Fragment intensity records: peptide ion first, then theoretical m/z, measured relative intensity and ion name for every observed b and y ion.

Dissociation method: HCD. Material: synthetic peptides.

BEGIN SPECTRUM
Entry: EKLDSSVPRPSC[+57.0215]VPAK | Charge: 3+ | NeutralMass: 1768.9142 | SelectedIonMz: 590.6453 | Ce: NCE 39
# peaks
peak 147.113 I=0.85 = y1; peak 218.150 I=0.25 = y2; peak 258.145 I=0.19 = b2; peak 315.203 I=1.00 = y3; peak 371.229 I=0.17 = b3; peak 506.274 I=0.19 = y9 2+; peak 599.324 I=0.12 = y11 2+; peak 642.840 I=0.41 = y12 2+; peak 700.354 I=0.43 = y13 2+; peak 756.896 I=0.39 = y14 2+
peak 759.388 I=0.23 = b7; peak 1011.540 I=0.25 = y9
END SPECTRUM

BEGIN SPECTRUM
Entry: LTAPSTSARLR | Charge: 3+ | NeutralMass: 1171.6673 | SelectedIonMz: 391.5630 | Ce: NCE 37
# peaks
peak 175.119 I=0.20 = y1; peak 215.139 I=0.07 = b2; peak 258.174 I=0.01 = y4 2+; peak 288.203 I=0.05 = y2; peak 301.690 I=0.03 = y5 2+; peak 352.214 I=0.07 = y6 2+; peak 395.730 I=0.25 = y7 2+; peak 444.257 I=1.00 = y8 2+; peak 479.775 I=0.35 = y9 2+; peak 515.341 I=0.03 = y4
peak 530.299 I=0.14 = y10 2+; peak 602.373 I=0.06 = y5; peak 703.421 I=0.08 = y6; peak 790.453 I=0.17 = y7; peak 885.479 I=0.01 = b9; peak 887.506 I=0.08 = y8
END SPECTRUM

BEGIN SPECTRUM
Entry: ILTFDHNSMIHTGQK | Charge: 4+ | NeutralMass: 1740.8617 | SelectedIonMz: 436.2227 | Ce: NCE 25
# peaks
peak 147.113 I=0.06 = y1; peak 227.175 I=0.14 = b2; peak 285.653 I=0.07 = y5 2+; peak 332.193 I=0.02 = y3; peak 342.195 I=0.02 = y6 2+; peak 384.857 I=0.03 = y10 3+; peak 407.716 I=0.01 = y7 2+; peak 423.200 I=0.05 = y11 3+; peak 433.241 I=0.11 = y4; peak 451.232 I=0.03 = y8 2+
peak 472.223 I=0.10 = y12 3+; peak 505.905 I=1.00 = y13 3+; peak 508.253 I=0.03 = y9 2+; peak 543.600 I=0.36 = y14 3+; peak 570.299 I=0.13 = y5; peak 576.783 I=0.12 = y10 2+; peak 634.296 I=0.22 = y11 2+; peak 683.383 I=0.06 = y6; peak 707.830 I=0.18 = y12 2+; peak 758.354 I=0.12 = y13 2+
peak 1015.499 I=0.02 = y9
END SPECTRUM

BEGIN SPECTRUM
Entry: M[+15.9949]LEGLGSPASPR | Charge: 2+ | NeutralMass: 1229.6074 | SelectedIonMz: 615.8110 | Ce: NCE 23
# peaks
peak 175.119 I=0.01 = y1; peak 261.127 I=0.46 = b2; peak 272.172 I=0.17 = y2; peak 359.204 I=0.08 = y3; peak 390.169 I=0.37 = b3; peak 430.241 I=0.01 = y4; peak 447.191 I=0.15 = b4; peak 485.751 I=0.03 = y10 2+; peak 527.294 I=0.46 = y5; peak 560.275 I=0.38 = b5
peak 614.326 I=0.22 = y6; peak 617.296 I=0.10 = b6; peak 671.347 I=1.00 = y7; peak 704.328 I=0.18 = b7; peak 784.431 I=0.12 = y8; peak 841.453 I=0.62 = y9; peak 872.418 I=0.04 = b9; peak 959.450 I=0.07 = b10; peak 970.495 I=0.46 = y10; peak 1083.579 I=0.03 = y11
END SPECTRUM

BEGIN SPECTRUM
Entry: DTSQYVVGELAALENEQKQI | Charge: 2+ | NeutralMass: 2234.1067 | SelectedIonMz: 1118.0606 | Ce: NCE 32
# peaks
peak 217.082 I=0.19 = b2; peak 388.255 I=0.40 = y3; peak 432.173 I=0.36 = b4; peak 516.314 I=0.18 = y4; peak 595.236 I=1.00 = b5; peak 645.357 I=0.14 = y5; peak 694.304 I=0.52 = b6; peak 759.400 I=0.41 = y6; peak 888.442 I=0.33 = y7; peak 1001.526 I=0.26 = y8
peak 1072.563 I=0.30 = y9; peak 1143.600 I=0.34 = y10; peak 1256.684 I=0.21 = y11; peak 1385.727 I=0.18 = y12; peak 1442.749 I=0.37 = y13
END SPECTRUM

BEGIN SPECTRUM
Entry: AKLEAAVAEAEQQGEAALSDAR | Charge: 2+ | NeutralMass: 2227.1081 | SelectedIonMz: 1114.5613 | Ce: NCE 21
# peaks
peak 175.119 I=0.15 = y1; peak 246.156 I=0.76 = y2; peak 361.183 I=0.17 = y3; peak 442.266 I=0.14 = b4; peak 448.215 I=0.59 = y4; peak 513.303 I=0.18 = b5; peak 561.299 I=0.40 = y5; peak 584.340 I=0.37 = b6; peak 632.336 I=0.29 = y6; peak 683.409 I=1.00 = b7
peak 703.373 I=0.40 = y7; peak 754.446 I=0.61 = b8; peak 883.488 I=0.62 = b9; peak 889.437 I=0.62 = y9; peak 954.525 I=0.46 = b10; peak 958.453 I=0.07 = y19 2+; peak 1014.995 I=0.16 = y20 2+; peak 1017.496 I=0.40 = y10; peak 1083.568 I=0.47 = b11; peak 1145.555 I=0.55 = y11
peak 1211.627 I=0.34 = b12; peak 1274.597 I=0.45 = y12; peak 1339.685 I=0.41 = b13; peak 1345.634 I=0.56 = y13; peak 1396.707 I=0.07 = b14; peak 1474.677 I=0.44 = y14; peak 1525.749 I=0.25 = b15; peak 1545.714 I=0.82 = y15; peak 1596.786 I=0.16 = b16; peak 1644.782 I=0.25 = y16
peak 1667.823 I=0.23 = b17; peak 1715.819 I=0.15 = y17; peak 1780.908 I=0.17 = b18; peak 1786.857 I=0.09 = y18; peak 1982.967 I=0.11 = b20
END SPECTRUM

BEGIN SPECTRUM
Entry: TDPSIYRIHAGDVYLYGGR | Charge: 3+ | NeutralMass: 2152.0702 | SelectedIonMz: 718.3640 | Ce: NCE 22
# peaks
peak 175.119 I=0.04 = y1; peak 217.082 I=0.42 = b2; peak 289.162 I=0.04 = y3; peak 401.167 I=0.04 = b4; peak 452.225 I=0.15 = y4; peak 514.251 I=0.03 = b5; peak 535.767 I=0.04 = y10 2+; peak 542.283 I=0.34 = b9 2+; peak 565.309 I=0.13 = y5; peak 577.801 I=0.28 = b10 2+
peak 604.296 I=0.10 = y11 2+; peak 606.312 I=0.13 = b11 2+; peak 660.838 I=0.05 = y12 2+; peak 663.826 I=0.29 = b12 2+; peak 713.360 I=0.61 = b13 2+; peak 728.373 I=0.28 = y6; peak 738.889 I=0.10 = y13 2+; peak 794.891 I=0.14 = b14 2+; peak 820.421 I=0.41 = y14 2+; peak 827.441 I=0.14 = y7
peak 833.415 I=0.04 = b7; peak 851.433 I=0.14 = b15 2+; peak 876.963 I=0.16 = y15 2+; peak 920.479 I=0.22 = y16 2+; peak 942.468 I=0.04 = y8; peak 969.005 I=1.00 = y17 2+; peak 999.489 I=0.15 = y9; peak 1070.526 I=0.14 = y10
END SPECTRUM